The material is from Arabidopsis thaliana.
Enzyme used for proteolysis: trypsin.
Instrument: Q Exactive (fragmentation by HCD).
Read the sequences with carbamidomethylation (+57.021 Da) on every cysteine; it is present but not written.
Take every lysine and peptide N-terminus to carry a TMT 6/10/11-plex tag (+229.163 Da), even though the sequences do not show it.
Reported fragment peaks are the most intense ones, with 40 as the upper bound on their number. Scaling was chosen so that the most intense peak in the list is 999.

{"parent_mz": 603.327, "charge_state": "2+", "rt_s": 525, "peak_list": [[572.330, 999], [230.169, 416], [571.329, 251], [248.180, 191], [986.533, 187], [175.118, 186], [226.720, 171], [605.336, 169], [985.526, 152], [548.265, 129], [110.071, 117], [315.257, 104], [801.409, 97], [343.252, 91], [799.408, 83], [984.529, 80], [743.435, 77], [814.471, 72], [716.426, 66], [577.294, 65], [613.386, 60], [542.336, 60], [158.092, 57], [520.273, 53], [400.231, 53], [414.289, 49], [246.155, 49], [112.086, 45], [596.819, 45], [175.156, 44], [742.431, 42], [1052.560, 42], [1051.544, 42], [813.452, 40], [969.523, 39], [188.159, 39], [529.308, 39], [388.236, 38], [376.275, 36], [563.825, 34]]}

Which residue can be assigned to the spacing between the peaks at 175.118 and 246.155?
Gap of 71.037 observed, consistent with residue mass 71.037 for alanine (A).

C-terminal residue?
Arginine, i.e. R.

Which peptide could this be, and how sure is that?
#1 IAQAEAM[Oxidation]AR, 0.99

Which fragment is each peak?
* 112.086 = R-NH3 immonium
* 158.092 = y1-NH3
* 175.118 = y1
* 230.169 = intact tag
* 246.155 = y2
* 315.257 = a1
* 343.252 = b1
* 400.231 = y4-CH4SO
* 414.289 = b2
* 571.329 = precursor-CH4SO 2+
* 613.386 = b4
* 742.431 = b5
* 799.408 = y8-CH4SO
* 813.452 = b6

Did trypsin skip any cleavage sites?
Missed sites: 0.

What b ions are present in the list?
b1, b2, b4, b5 and b6.

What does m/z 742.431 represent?
At m/z 742.431: b5, corresponding to the first 5 residues (IAQAE), charge 1+.